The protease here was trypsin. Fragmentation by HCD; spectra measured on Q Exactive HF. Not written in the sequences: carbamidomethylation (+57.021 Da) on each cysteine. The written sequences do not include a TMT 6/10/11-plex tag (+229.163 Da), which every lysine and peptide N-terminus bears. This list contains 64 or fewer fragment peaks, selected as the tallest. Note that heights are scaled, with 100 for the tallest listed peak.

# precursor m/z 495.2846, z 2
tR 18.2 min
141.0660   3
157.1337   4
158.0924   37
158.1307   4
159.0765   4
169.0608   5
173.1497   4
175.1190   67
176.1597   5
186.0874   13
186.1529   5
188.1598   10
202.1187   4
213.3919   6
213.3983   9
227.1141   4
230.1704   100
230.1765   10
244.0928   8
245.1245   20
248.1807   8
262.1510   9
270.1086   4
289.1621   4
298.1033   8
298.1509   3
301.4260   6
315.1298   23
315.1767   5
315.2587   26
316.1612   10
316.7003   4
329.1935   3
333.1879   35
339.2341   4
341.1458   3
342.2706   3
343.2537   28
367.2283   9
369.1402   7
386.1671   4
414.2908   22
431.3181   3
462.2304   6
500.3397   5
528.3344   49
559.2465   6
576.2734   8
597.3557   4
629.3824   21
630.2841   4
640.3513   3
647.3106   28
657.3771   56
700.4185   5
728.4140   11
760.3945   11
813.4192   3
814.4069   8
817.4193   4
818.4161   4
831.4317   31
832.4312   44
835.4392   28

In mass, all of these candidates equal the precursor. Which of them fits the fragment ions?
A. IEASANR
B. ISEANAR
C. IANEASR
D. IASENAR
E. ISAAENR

Final answer: C, IANEASR. The number of matched b and y ions is 4 for A, 3 for B, 11 for C, 6 for D and 5 for E.

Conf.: 99%
Interpreted peaks: internal AS-H2O = 141.0660 | y1-NH3 = 158.0924 | internal AS = 159.0765 | y1 = 175.1190 | internal AN = 186.0874 | tag ion = 230.1704 | internal NE = 244.0928 | y2-NH3 = 245.1245 | y2 = 262.1510 | internal ANE = 315.1298 | y3-H2O = 315.1767 | a1 = 315.2587 | y3-NH3 = 316.1612 | y3 = 333.1879 | b1 = 343.2537 | internal ANEA = 386.1671 | b2 = 414.2908 | y4 = 462.2304 | a3 = 500.3397 | b3 = 528.3344 | y5-NH3 = 559.2465 | y5 = 576.2734 | a4 = 629.3824 | y6-NH3 = 630.2841 | b4-NH3 = 640.3513 | y6 = 647.3106 | b4 = 657.3771 | a5 = 700.4185 | b5 = 728.4140